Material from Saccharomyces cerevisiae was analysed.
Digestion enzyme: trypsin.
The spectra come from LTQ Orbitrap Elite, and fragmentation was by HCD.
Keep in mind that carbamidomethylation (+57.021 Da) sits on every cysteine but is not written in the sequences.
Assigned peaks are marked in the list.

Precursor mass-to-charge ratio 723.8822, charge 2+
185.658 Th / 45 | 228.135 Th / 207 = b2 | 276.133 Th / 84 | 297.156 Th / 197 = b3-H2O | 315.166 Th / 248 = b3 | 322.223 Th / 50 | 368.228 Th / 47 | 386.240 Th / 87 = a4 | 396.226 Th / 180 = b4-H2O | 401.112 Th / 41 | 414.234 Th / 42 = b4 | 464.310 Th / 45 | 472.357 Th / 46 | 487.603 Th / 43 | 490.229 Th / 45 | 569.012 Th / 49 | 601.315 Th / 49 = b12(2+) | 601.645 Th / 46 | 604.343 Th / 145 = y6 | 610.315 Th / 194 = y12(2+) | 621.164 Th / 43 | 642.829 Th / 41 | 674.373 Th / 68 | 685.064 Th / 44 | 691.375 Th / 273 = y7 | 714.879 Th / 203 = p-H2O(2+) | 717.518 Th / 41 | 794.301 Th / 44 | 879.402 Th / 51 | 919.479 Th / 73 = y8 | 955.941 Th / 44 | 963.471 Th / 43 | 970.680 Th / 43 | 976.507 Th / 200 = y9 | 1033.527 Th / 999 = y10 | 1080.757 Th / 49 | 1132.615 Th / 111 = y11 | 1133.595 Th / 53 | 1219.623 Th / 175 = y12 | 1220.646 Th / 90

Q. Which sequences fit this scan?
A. LNSVGGK[Succinyl]SSASIAR
Assignment confidence: 0.90
Lower-ranked matches: none found